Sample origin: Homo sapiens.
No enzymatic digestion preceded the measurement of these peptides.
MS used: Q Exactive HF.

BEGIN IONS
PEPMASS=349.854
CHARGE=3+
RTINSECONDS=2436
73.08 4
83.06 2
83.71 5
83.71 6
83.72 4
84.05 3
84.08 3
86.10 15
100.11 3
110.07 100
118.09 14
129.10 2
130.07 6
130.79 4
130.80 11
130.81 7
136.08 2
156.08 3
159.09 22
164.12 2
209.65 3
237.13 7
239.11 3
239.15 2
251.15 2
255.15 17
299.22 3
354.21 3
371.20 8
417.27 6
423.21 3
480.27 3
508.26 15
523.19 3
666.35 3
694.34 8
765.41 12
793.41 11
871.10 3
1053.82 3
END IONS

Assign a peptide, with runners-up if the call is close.
1. VRDHWVHV	99%

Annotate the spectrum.
110.07 = H immonium, 118.09 = y1, 159.09 = W immonium, 237.13 = y2-H2O, 239.15 = b2-NH3, 255.15 = y2, 354.21 = y3, 371.20 = b3, 423.21 = HWV internal, 480.27 = a4, 508.26 = b4, 666.35 = a5, 694.34 = b5, 765.41 = a6, 793.41 = b6

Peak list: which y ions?
y1, y2 and y3.

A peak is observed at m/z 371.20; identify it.
m/z: 371.20 | Ion: b3 | Description: the first 3 residues (VRD), charge 1+

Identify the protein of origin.
NADH dehydrogenase [ubiquinone] 1 beta subcomplex subunit 1 (NDUFB1, O75438), residues 8 to 15.

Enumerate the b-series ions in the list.
b3, b4, b5 and b6.